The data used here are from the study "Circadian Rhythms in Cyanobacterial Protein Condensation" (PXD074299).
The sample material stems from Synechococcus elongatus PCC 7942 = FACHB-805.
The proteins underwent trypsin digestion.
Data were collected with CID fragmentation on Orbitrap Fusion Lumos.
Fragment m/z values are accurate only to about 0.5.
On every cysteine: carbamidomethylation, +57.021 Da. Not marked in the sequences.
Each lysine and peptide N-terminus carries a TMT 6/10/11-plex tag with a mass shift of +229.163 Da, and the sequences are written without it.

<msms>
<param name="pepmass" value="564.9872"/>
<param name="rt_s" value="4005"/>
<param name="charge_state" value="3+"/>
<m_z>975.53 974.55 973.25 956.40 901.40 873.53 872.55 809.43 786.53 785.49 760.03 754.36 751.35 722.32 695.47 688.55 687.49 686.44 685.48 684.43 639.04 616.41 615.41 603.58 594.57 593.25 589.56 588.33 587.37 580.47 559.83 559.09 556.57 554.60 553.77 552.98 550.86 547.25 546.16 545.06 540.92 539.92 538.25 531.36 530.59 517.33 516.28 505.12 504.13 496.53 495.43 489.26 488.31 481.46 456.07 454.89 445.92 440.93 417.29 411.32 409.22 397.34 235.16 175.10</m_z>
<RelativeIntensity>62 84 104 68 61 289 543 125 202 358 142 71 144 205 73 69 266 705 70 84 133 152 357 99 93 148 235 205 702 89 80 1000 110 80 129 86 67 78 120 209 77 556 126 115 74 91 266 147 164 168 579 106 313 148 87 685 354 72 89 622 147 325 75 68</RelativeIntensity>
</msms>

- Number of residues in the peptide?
  Length: 13 residues.

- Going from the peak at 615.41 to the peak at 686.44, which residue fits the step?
  Peak-to-peak difference 71.03; matches alanine (A), residue mass 71.04.

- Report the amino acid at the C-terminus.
  R (arginine).

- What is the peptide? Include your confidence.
  1. EEVPHSVAVVIER (firm)

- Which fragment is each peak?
  y1 175.10 | b5^2 411.32 | y3 417.29 | y12^3 or b6-18^2 445.92 | b6^2 454.89 | b2 488.31 | b2 iso1 489.26 | b7-18^2 495.43 | y4 516.28 | y4 iso1 517.33 | b8^2 539.92 | y10^2 553.77 | precursor-18^3 559.09 | b9-18^2 580.47 | b3 587.37 | b3 iso1 588.33 | b9^2 589.56 | y11^2 603.58 | y5 615.41 | y5 iso1 616.41 | b10^2 639.04 | b4 684.43 | y6 686.44 | y6 iso1 687.49 | b11^2 695.47 | b12^2 760.03 | y7 785.49 | y7 iso1 786.53 | y8 872.55 | y8 iso1 873.53

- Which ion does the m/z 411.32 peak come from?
  The ion b5^2 gives the peak at m/z 411.32; it corresponds to the first 5 residues (EEVPH), charge 2+.